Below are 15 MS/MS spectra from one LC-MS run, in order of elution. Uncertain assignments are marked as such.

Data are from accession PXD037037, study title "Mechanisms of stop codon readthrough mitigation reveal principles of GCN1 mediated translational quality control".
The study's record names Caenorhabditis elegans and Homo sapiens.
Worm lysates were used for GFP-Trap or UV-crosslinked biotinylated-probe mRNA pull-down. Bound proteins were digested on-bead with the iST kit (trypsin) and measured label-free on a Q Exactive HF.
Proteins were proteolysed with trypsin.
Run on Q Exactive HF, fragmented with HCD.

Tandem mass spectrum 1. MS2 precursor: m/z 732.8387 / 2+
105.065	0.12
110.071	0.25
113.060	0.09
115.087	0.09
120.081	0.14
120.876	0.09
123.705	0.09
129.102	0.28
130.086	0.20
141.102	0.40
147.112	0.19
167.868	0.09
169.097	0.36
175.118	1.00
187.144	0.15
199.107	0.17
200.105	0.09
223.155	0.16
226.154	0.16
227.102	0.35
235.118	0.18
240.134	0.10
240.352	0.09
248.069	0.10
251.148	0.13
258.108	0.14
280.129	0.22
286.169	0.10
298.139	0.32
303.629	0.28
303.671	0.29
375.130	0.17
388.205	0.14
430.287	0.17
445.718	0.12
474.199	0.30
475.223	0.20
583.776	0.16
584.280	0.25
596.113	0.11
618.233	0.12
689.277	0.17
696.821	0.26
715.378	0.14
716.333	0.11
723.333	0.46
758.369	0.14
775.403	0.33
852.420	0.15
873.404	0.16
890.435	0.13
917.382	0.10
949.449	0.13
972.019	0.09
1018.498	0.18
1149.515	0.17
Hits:
1. APEFEDSEEVRR picked at isotope +1 0.99
Fragment ions: y1 = 175.118; y3 = 430.287; y6 = 775.403; y6(2+) = 388.205; y7 = 890.435; y7(2+) = 445.718; y9(2+) = 583.776; y11(2+) = 696.821; b2 = 169.097; b3 = 298.139; b6 = 689.277; y7-17 = 873.404; y9-17 = 1149.515; b3-18 = 280.129; a2 = 141.102; precursor-18(2+) = 723.333; internal-PE-28 = 199.107; internal-PE = 227.102; immonium F = 120.081; y9(2+) isotope = 584.280

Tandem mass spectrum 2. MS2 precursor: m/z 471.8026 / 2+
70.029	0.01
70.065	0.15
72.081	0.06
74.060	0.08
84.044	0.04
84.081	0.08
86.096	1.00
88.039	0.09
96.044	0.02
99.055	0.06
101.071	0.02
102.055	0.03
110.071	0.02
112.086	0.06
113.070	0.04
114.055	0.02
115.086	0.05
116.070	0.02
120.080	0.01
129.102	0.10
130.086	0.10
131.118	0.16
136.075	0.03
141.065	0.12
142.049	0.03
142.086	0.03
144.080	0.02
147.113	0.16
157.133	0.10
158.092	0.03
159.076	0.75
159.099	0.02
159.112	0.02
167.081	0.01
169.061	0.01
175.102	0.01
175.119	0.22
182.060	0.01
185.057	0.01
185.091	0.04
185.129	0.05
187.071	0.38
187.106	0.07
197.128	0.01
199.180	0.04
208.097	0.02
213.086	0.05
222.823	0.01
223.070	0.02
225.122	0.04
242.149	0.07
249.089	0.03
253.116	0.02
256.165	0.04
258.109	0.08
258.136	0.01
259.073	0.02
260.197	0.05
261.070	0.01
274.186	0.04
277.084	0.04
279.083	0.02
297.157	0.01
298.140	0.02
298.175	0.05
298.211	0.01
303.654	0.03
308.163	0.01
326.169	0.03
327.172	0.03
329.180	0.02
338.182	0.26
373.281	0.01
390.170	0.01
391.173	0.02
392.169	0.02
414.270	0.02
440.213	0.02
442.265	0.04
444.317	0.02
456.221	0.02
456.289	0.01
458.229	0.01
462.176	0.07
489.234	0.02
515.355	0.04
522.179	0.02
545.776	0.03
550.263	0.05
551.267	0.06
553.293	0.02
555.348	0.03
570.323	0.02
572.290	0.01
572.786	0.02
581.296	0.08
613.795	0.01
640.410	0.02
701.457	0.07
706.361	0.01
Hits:
1. LQK(+58.01)AALLK 0.75
2. none of these 0.25
Fragment ions: y1 = 147.113; y2 = 260.197; y3 = 373.281; y4 = 444.317; y5 = 515.355; y6 = 701.457; b2 = 242.149; b5 = 570.323; y1-18 = 129.102; y1-17 = 130.086; b2-17 = 225.122; b5-17 = 553.293; internal-AAL = 256.165; internal-ALL = 298.211; internal-K(+58.01)AA = 329.180; internal-K(+58.01)AAL = 442.265; immonium Q-17 = 84.044; immonium K-17 = 84.081; immonium L/I = 86.096; immonium Q = 101.071

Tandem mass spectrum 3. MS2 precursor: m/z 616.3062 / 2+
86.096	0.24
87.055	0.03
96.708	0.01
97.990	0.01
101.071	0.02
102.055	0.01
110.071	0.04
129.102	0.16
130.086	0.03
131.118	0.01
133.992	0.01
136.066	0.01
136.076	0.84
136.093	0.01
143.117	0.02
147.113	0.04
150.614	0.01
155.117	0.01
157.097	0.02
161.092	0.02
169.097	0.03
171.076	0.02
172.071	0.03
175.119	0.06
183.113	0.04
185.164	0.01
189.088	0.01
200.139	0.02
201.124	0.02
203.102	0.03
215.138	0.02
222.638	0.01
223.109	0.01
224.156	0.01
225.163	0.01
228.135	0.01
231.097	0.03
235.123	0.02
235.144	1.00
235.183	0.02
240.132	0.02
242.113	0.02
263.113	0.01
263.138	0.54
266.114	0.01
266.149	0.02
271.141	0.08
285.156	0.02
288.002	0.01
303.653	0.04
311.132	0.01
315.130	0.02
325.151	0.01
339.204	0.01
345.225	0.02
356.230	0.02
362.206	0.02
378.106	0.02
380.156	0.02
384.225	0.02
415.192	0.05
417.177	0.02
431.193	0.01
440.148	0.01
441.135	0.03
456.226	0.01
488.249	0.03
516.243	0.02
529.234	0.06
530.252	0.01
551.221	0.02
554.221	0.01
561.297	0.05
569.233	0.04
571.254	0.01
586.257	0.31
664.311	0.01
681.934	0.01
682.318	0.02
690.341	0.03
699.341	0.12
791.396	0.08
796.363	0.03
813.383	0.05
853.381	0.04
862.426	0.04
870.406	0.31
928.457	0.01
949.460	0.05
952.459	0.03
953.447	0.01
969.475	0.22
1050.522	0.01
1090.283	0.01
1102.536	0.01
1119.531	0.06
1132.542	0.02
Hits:
1. VYVGNLGNN(-17.03)GNK 0.35
2. VYVGNLGNNGN(-17.03)K 0.25
3. VYVGNLGN(-17.03)NGNK 0.10
4. none of these 0.30
Same sequence; the site is what is uncertain.
Fragment ions for the first candidate: y1 = 147.113; y4 = 415.192; y5 = 529.234; y6 = 586.257; y7 = 699.341; y8 = 813.383; y9 = 870.406; y10 = 969.475; y11 = 1132.542; b2 = 263.138; b3 = 362.206; y1-18 = 129.102; y1-17 = 130.086; y6-17 = 569.233; y7-17 = 682.318; y8-17 = 796.363; y9-17 = 853.381; b5-17 = 516.243; b10-18 = 953.447; a2 = 235.144; internal-VG = 157.097; internal-GN = 172.071; internal-NL-28 = 200.139; internal-NL = 228.135; internal-VGN = 271.141; internal-GNL = 285.156; internal-VGNL = 384.225; immonium L/I = 86.096; immonium N = 87.055; immonium Y = 136.076

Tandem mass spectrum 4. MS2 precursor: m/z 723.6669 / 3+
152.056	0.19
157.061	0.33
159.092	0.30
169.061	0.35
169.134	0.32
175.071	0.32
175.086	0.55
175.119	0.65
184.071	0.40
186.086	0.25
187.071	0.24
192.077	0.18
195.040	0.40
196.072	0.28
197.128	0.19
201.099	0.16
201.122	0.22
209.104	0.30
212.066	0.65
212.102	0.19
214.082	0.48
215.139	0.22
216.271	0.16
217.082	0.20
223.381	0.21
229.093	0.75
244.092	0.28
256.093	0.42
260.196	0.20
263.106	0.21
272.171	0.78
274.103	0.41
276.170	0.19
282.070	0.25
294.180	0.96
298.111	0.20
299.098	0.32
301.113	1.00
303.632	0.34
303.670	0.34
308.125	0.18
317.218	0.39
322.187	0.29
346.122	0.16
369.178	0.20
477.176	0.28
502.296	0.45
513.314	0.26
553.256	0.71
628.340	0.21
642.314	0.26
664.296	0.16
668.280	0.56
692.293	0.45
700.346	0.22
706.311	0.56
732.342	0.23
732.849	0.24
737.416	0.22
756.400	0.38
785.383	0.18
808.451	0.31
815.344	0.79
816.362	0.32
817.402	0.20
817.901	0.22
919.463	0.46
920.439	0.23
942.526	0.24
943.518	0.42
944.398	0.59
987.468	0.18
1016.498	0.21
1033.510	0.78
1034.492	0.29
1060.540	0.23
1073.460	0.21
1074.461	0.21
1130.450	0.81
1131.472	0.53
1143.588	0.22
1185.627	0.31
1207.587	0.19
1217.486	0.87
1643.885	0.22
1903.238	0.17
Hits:
1. GSSSSEGLGAQM(+15.99)DHAGTVSVFK picked at isotope +1 0.90
Fragment ions: y2 = 294.180; y3(2+) = 197.128; y7 = 737.416; y8 = 808.451; y10 = 1060.540; y11 = 1207.587; y14(2+) = 732.342; y16(2+) = 817.402; y2-18 = 276.170; y14-64(2+) = 700.346; b3-18 = 214.082; b4-18 = 301.113; b10-18 = 815.344; b11-17 = 944.398; y14(2+) isotope = 732.849; y16(2+) isotope = 817.901

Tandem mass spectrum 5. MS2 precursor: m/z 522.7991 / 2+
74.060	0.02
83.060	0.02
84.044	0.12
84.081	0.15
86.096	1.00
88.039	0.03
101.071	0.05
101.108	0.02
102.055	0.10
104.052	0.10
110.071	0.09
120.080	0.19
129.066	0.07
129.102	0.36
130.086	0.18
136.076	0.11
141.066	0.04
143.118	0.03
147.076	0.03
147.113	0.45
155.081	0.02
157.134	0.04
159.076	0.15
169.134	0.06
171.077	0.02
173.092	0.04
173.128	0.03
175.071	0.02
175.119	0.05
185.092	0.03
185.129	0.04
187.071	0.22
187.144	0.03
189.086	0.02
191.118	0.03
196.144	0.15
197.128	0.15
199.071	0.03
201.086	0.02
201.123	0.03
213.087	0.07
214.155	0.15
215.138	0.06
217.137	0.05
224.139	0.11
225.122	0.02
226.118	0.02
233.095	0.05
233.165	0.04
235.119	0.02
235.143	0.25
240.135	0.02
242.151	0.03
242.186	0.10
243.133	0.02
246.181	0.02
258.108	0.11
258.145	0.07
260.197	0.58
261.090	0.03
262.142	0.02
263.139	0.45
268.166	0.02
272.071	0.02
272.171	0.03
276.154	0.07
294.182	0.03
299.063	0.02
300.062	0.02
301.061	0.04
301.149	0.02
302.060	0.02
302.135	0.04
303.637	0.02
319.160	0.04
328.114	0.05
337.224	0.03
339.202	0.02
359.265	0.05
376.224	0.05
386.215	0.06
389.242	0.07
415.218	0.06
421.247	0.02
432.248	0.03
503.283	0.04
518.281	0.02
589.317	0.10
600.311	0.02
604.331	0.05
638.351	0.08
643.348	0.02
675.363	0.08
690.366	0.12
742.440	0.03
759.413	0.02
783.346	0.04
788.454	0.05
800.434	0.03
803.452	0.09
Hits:
1. QLLTAEIEK 0.99
Fragment ions: y1 = 147.113; y2 = 276.154; y3 = 389.242; y4 = 518.281; y5 = 589.317; y6 = 690.366; y7 = 803.452; b2 = 242.151; y1-18 = 129.102; y1-17 = 130.086; y2-18 = 258.145; b2-18 = 224.139; b2-17 = 225.122; b3-18 = 337.224; b6-18 = 638.351; a1 = 101.071; a2 = 214.155; internal-TAE = 302.135; internal-LTAE = 415.218; immonium T = 74.060; immonium E-18 = 84.044; immonium K-17 = 84.081; immonium L/I = 86.096; immonium K = 101.108; immonium E = 102.055

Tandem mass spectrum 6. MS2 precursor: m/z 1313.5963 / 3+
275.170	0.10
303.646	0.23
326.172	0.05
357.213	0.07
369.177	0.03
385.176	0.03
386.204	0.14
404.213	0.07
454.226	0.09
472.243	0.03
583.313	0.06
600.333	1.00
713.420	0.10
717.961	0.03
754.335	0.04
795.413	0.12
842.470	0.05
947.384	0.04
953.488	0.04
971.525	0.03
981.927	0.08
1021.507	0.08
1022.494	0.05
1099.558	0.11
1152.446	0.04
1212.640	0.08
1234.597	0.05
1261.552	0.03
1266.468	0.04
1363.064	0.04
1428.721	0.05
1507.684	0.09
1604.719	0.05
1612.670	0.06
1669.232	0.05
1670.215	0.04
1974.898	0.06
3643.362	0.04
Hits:
1. LKN(+0.98)GFPHPEPDC(+57.02)NPSEAASEESNSEIEQEIPVEQK picked at isotope +2 0.90
Fragment ions: y2 = 275.170; y3 = 404.213; y5 = 600.333; y6 = 713.420; y7 = 842.470; y9 = 1099.558; y10 = 1212.640; y12 = 1428.721; y17 = 1974.898; b3 = 357.213; b7 = 795.413; b9 = 1021.507; b13 = 1507.684; b13(2+) = 754.335; b14 = 1604.719; b18(2+) = 981.927; b25(2+) = 1363.064; b29(2+) = 1612.670; b30(2+) = 1669.232; y3-18 = 386.204; y5-17 = 583.313; y8-17 = 953.488; internal-PVE = 326.172; internal-PVEQ = 454.226

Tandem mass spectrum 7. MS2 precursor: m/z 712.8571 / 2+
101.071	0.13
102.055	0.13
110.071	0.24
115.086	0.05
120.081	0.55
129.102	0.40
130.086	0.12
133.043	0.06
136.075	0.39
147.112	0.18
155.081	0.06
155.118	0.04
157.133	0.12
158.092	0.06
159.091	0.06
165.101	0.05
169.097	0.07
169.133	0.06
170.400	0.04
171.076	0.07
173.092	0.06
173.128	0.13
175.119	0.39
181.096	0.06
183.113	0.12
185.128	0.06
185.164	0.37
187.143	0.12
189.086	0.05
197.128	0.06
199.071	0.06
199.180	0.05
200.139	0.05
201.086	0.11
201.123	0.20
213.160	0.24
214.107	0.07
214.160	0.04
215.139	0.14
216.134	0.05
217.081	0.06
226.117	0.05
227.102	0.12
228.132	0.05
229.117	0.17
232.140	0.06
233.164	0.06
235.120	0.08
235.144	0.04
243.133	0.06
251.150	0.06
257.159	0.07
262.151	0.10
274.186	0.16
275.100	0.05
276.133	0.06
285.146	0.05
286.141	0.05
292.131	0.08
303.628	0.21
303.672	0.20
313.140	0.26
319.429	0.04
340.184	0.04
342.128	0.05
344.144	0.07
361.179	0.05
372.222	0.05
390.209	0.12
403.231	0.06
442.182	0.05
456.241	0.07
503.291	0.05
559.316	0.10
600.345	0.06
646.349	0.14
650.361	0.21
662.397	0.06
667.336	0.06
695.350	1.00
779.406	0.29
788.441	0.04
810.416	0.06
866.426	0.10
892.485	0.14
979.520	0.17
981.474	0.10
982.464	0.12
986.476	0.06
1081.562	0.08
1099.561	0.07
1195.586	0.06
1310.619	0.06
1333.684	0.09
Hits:
1. LDDTSLEFLQSR picked at isotope +1 0.99
Fragment ions: y1 = 175.119; y2 = 262.151; y3 = 390.209; y4 = 503.291; y5 = 650.361; y6 = 779.406; y7 = 892.485; y8 = 979.520; y10 = 1195.586; y11 = 1310.619; b2 = 229.117; b3 = 344.144; y1-17 = 158.092; a2 = 201.123; immonium Q = 101.071; immonium E = 102.055; immonium F = 120.081

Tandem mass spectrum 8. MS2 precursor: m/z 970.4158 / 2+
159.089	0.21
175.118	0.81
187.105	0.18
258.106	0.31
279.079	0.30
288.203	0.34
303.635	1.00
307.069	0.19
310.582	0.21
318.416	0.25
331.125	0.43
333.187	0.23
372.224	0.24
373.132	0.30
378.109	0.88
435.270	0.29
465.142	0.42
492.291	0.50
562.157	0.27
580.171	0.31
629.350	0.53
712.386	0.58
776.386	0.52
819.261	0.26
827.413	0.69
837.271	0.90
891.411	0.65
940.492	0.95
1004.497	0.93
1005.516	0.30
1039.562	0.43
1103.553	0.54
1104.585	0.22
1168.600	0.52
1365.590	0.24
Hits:
1. C(+39.99)YASDQEVLDM(+15.99)HGFLR 0.75
2. none of these 0.25
Fragment ions: y1 = 175.118; y2 = 288.203; y3 = 435.270; y4 = 492.291; y5 = 629.350; y6 = 776.386; y7 = 891.411; y8 = 1004.497; y9 = 1103.553; b3 = 378.109; b4 = 465.142; b5 = 580.171; b7 = 837.271; y6-64 = 712.386; y7-64 = 827.413; y8-64 = 940.492; y9-64 = 1039.562; y10-64 = 1168.600; b5-18 = 562.157; b7-18 = 819.261; a2 = 279.079; internal-QE = 258.106; internal-SDQ = 331.125; internal-DQE = 373.132

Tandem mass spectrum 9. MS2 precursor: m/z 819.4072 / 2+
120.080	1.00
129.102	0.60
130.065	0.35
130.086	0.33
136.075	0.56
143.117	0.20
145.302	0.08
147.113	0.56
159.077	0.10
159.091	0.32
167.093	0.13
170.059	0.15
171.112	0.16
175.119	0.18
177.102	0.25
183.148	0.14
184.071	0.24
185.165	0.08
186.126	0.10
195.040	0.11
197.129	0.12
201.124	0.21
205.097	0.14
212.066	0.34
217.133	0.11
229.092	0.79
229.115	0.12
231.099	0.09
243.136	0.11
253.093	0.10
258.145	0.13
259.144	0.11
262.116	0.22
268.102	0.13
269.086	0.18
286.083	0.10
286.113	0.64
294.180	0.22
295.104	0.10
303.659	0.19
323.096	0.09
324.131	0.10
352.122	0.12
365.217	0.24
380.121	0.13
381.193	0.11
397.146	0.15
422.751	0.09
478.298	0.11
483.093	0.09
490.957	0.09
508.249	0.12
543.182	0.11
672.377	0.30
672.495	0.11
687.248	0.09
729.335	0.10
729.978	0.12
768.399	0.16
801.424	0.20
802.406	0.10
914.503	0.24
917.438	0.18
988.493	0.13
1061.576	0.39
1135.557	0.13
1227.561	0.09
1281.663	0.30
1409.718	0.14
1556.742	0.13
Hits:
1. NNGAGYFLEH(+57.02)LAFK 0.75
2. none of these 0.25
Fragment ions: y1 = 147.113; y2 = 294.180; y3 = 365.217; y4 = 478.298; y5 = 672.377; y6 = 801.424; y7 = 914.503; y8 = 1061.576; y10 = 1281.663; y12 = 1409.718; b2 = 229.092; b3 = 286.113; y1-18 = 129.102; y1-17 = 130.086; b2-17 = 212.066; b3-18 = 268.102; b3-17 = 269.086; b5-17 = 397.146; internal-EH(+57.02) = 324.131; internal-EH(+57.02)LA = 508.249; immonium F = 120.080; immonium Y = 136.075

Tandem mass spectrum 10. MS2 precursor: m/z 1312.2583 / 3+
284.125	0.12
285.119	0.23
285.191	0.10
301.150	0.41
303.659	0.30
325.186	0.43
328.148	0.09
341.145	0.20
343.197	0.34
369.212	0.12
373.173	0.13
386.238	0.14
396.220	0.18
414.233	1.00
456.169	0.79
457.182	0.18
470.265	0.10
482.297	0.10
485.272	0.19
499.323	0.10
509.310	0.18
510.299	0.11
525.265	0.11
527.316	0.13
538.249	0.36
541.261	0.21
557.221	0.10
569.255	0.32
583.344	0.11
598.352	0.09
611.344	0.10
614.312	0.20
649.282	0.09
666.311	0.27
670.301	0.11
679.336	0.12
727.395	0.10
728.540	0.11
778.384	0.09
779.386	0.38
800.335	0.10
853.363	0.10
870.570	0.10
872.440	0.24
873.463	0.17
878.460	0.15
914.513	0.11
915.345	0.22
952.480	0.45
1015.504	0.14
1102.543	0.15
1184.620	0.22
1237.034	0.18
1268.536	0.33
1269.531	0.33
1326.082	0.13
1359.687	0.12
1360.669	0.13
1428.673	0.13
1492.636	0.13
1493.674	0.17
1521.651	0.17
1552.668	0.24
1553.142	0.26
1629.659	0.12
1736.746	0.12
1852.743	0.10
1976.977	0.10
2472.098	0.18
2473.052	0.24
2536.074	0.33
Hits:
1. LTQAIAETPENDIPETEVEDDEGWM(+15.99)SHVLQFEDK picked at isotope +3 0.65
2. LTQAIAETPEN(+0.98)DIPETEVEDDEGWM(+15.99)SHVLQFEDK picked at isotope +2 0.25
3. none of these 0.10
The extra dalton could be deamidation or an isotope peak.
Fragment ions for the first candidate: y4 = 538.249; y5 = 666.311; y6 = 779.386; y7 = 878.460; y8 = 1015.504; y9 = 1102.543; y14 = 1736.746; y21 = 2536.074; y21(2+) = 1268.536; y26(2+) = 1552.668; b3 = 343.197; b4 = 414.233; b5 = 527.316; b6 = 598.352; b7 = 727.395; y3-18 = 373.173; y5-17 = 649.282; b3-18 = 325.186; b4-18 = 396.220; b5-18 = 509.310; a4 = 386.238; a5 = 499.323; internal-TQA = 301.150; internal-ETP = 328.148; internal-PEN = 341.145; internal-PEND = 456.169; internal-PENDI = 569.255

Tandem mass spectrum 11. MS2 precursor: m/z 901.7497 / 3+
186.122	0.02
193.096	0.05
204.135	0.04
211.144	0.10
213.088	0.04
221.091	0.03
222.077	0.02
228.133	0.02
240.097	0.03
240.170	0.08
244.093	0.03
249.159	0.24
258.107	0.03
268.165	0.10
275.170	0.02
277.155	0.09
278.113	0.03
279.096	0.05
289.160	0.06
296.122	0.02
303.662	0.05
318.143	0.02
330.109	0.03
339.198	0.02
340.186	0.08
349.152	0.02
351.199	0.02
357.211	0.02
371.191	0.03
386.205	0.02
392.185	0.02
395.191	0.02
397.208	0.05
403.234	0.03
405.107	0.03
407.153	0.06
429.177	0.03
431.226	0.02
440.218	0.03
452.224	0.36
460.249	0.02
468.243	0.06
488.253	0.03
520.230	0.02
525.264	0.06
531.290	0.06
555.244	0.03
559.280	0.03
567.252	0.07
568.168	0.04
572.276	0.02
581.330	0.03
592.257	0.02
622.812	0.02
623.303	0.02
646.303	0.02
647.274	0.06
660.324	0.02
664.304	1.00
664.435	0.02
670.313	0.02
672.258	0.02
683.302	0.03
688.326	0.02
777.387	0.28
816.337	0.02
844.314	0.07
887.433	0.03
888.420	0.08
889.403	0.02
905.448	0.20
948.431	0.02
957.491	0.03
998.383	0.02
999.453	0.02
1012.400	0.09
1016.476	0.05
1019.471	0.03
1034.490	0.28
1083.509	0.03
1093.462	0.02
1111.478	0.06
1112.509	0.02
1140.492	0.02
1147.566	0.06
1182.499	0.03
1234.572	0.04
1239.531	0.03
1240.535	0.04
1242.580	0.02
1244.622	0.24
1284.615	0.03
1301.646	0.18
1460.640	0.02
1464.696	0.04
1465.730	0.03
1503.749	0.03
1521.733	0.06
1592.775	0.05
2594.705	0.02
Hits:
1. YIYDQ(+0.98)C(+57.02)PAVAGYGPIEQLPDYNR 0.95
Fragment ions: y2 = 289.160; y3 = 452.224; y4 = 567.252; y5 = 664.304; y6 = 777.387; y7 = 905.448; y8 = 1034.490; y9 = 1147.566; y10 = 1244.622; y10(2+) = 622.812; y11 = 1301.646; y12 = 1464.696; y13 = 1521.733; y14 = 1592.775; b2 = 277.155; b3 = 440.218; b4 = 555.244; b6 = 844.314; b8 = 1012.400; b9 = 1111.478; b10 = 1182.499; b11 = 1239.531; y5-18 = 646.303; y5-17 = 647.274; y7-18 = 887.433; y7-17 = 888.420; y8-18 = 1016.476; y11-17 = 1284.615; b9-18 = 1093.462; a2 = 249.159; internal-GY-28 = 193.096; internal-PI = 211.144; internal-PD = 213.088; internal-GY = 221.091; internal-VAG = 228.133; internal-EQ-18 = 240.097; internal-EQ = 258.107; internal-PAV = 268.165; internal-YN = 278.113; internal-YD = 279.096; internal-YGP = 318.143; internal-PIE = 340.186; internal-AGYG = 349.152; internal-IEQ = 371.191; internal-GPIE = 397.208; internal-DQ(+0.98)C(+57.02) = 405.107; internal-YGPI = 431.226; internal-PIEQ = 468.243; internal-YDQ(+0.98)C(+57.02) = 568.168; internal-PIEQL = 581.330; b11 isotope = 1240.535

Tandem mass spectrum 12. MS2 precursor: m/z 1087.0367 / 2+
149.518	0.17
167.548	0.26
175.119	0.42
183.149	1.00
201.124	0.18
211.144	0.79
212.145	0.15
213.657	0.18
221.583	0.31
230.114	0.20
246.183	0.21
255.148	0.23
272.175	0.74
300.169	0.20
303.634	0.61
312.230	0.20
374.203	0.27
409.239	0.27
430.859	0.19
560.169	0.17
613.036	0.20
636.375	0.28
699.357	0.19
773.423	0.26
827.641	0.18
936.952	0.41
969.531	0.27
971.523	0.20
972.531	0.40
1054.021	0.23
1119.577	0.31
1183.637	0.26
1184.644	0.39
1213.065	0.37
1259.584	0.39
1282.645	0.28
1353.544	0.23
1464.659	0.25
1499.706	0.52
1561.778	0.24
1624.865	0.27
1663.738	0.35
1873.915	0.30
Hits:
1. WLPLYGC(+57.02)YFAQHGGIYVK picked at isotope +1 0.99
Fragment ions: y2 = 246.183; y3 = 409.239; y6 = 636.375; y7 = 773.423; y9 = 972.531; y10 = 1119.577; y11 = 1282.645; y13 = 1499.706; y16(2+) = 936.952; b2 = 300.169; a2 = 272.175; internal-PLY = 374.203

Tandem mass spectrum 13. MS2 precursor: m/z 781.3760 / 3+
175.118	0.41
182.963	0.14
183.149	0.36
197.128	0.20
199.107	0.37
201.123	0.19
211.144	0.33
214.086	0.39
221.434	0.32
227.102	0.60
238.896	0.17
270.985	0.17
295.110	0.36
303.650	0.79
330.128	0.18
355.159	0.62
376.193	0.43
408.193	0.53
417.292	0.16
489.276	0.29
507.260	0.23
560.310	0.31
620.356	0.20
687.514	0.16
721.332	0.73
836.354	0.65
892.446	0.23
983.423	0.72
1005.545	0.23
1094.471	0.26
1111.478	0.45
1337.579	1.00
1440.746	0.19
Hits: unknown

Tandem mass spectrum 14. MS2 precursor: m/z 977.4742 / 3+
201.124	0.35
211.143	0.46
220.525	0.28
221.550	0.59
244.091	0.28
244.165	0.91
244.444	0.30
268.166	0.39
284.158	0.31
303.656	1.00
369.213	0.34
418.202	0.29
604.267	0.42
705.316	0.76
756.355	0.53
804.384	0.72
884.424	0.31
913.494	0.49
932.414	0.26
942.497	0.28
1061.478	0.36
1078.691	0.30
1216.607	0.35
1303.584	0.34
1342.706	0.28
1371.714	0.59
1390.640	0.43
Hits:
1. SLTLNPPLDTMADGLSLEEQVTGEGADR picked at isotope +1 0.90
Fragment ions: y4 = 418.202; y6 = 604.267; y7 = 705.316; y8 = 804.384; y10 = 1061.478; y13 = 1390.640; b2 = 201.124; b3-18 = 284.158; internal-ADG = 244.091

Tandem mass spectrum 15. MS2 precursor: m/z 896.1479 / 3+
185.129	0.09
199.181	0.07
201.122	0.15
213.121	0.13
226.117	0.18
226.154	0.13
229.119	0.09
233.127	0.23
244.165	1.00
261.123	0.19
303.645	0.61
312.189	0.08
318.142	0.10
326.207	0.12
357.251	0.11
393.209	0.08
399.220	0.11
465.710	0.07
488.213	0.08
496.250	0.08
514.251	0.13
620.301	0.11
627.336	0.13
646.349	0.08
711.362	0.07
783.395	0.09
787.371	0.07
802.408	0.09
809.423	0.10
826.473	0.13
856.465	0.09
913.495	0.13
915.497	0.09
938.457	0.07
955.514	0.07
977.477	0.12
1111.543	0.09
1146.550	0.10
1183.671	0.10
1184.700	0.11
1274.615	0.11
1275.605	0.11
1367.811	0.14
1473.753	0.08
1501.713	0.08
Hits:
1. YPGAFDRPELQQVTVDGLEVLIPK picked at isotope +2 0.90
Fragment ions: y2 = 244.165; y3 = 357.251; y11 = 1183.671; y15(2+) = 826.473; b2 = 261.123; b3 = 318.142; b10 = 1146.550; b11 = 1274.615; y2-18 = 226.154; a2 = 233.127; internal-PGA = 226.117; internal-GLEV = 399.220; internal-PGAFD = 488.213